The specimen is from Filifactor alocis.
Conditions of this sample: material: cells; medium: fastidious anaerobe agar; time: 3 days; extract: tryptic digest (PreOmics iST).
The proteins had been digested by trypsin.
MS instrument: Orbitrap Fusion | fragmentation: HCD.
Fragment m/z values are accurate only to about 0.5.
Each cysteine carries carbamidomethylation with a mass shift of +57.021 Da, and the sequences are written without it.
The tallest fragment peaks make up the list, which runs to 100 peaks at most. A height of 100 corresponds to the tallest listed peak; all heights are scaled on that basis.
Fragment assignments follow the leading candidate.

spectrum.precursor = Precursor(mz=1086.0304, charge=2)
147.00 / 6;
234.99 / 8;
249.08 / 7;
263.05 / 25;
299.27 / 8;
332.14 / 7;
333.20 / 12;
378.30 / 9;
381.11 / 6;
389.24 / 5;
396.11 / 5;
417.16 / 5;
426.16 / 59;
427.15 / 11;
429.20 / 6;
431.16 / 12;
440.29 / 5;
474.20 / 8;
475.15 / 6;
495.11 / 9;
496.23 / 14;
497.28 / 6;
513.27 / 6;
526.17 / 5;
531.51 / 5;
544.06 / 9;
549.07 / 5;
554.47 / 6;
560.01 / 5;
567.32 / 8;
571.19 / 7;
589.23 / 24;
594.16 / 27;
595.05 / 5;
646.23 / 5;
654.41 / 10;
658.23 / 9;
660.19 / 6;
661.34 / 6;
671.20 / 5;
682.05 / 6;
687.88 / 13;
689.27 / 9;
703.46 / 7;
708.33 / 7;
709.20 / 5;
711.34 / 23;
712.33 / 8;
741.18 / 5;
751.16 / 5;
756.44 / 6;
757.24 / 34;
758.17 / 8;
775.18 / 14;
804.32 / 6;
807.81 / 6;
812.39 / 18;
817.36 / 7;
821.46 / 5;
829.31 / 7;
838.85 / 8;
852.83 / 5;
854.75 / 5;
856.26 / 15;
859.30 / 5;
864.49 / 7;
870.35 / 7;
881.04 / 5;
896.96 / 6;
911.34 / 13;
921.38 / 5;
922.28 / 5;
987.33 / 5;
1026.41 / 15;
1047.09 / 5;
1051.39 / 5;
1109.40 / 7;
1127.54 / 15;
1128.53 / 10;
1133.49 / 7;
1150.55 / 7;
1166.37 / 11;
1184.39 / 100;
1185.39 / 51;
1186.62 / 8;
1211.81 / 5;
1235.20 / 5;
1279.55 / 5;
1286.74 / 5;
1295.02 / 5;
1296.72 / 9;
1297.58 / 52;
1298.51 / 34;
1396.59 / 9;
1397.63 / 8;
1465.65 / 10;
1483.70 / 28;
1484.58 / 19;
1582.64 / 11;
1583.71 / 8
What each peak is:
  147.00 y(1)
  333.20 y(3)
  496.23 y(4)
  567.32 y(5)
  654.41 y(6)
  711.34 y(7)
  812.39 y(8)
  911.34 y(9)
  1127.54 y(11)
  1184.39 y(12)
  1297.58 y(13)
  1396.59 y(14)
  1483.70 y(15)
  1582.64 y(16)
  263.05 b(2)
  426.16 b(3)
  589.23 b(4)
  775.18 b(6)
  987.33 b(8)
  1109.40 y(11)-18
  1279.55 y(13)-18
  1465.65 y(15)-18
  571.19 b(4)-18
  757.24 b(6)-18
  856.26 b(7)-18
  234.99 a(2)
  660.19 a(5)
  1026.41 y(10) or b(9)-18
  427.15 b(3) isotope
  497.28 y(4) isotope
  712.33 y(7) isotope
  758.17 b(6)-18 isotope
  1128.53 y(11) isotope
  1185.39 y(12) isotope
  1298.51 y(13) isotope
  1397.63 y(14) isotope
  1484.58 y(15) isotope
  1583.71 y(16) isotope
Proposed peptide: DFYYVSVLGTDVTGSAYSVK, almost certain, 99%
Formula: C100H147N21O33 | Calculated monoisotopic mass: 2170.0470 Da | Precursor mass error: -0.4 ppm | Matched intensity: 63% | Source protein: TldD/PmbA family protein (HMPREF0389_01308, D6GT70) | Location: 26-45 | Neutral mass: 2170.046 Da | Stretches of unproven order: D1-F2, T10-D11, S18-V19